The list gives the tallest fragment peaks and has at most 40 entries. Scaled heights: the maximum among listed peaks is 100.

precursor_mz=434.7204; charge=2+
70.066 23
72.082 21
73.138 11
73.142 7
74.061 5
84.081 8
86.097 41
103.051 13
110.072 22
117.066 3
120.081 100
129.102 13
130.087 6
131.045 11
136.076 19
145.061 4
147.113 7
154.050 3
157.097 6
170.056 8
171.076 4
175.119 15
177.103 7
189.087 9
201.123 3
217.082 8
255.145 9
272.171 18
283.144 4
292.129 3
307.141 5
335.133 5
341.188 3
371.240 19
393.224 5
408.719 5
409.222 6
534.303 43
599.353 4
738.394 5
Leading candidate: [+43.0058]-SGFYVPR
Probability correct: 0.90
Calculated monoisotopic mass: 867.4239 Da
Mass error: +2.7 ppm
Share of listed intensity explained: 62%
Bond coverage: 6 of 6
Stretches of unproven order: none
Ion assignments:
70.07,imm. P
72.08,imm. V
103.05,a1
120.08,imm. F
131.05,b1
136.08,imm. Y
170.06,b2-H2O
175.12,y1
255.15,y2-NH3
272.17,y2
307.14,a3
335.13,b3
341.19,y5^2
371.24,y3
534.30,y4
738.39,y6

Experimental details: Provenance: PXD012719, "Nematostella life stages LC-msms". Taxonomy: Nematostella vectensis. The peptides come from proteins digested with trypsin. MS/MS on Q Exactive, fragmentation by HCD.